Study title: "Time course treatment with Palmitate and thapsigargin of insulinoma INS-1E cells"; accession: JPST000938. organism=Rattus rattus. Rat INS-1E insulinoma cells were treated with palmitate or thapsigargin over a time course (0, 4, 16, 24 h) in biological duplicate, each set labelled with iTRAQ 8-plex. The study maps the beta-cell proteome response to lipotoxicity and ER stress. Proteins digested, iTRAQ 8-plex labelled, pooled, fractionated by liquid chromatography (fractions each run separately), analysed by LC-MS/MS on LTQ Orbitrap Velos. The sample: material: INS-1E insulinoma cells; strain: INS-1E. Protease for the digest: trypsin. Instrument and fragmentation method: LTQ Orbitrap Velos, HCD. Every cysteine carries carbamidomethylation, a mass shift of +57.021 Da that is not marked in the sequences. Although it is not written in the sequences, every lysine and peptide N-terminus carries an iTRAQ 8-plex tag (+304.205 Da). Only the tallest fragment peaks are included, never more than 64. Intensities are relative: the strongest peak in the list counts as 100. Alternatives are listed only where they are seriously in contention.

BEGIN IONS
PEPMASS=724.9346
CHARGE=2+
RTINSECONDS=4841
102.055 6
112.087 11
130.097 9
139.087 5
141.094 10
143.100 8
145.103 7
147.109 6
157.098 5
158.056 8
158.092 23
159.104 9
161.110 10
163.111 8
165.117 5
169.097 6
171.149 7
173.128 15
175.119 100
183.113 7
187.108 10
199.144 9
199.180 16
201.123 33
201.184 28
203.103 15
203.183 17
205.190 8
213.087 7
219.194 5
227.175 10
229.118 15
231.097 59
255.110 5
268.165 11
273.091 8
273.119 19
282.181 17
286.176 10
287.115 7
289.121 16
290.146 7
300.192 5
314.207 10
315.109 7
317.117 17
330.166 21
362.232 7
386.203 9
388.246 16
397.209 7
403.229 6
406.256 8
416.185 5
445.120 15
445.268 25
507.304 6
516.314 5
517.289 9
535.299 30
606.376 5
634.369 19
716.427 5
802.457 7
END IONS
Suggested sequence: TEVVSLLLDR
Confidence in the match: 99%
Alternative assignments: none close
PTMs: only the fixed ones | Chemical formula: C57[13C]7H113N16[15N]O20 | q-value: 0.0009 | Stretches of unproven order: S5-L6
Fragment annotation:
* 175.119 = y1
* 535.299 = b2
* 158.092 = y1-NH3
* 273.119 = y2-NH3
* 634.369 = b3
* 282.181 = internal-VSL-H2O
* 112.087 = Imm-R-NH3
* 268.165 = internal-VVS-H2O
* 314.207 = internal-SLL
* 286.176 = internal-VVS
* 386.203 = y3-NH3
* 517.289 = b2-H2O
* 406.256 = b1
* 290.146 = y2
* 802.457 = b5-H2O
* 507.304 = a2
* 403.229 = y3
* 102.055 = Imm-E
* 606.376 = a3
* 516.314 = y4
* 716.427 = y6
* 300.192 = internal-VSL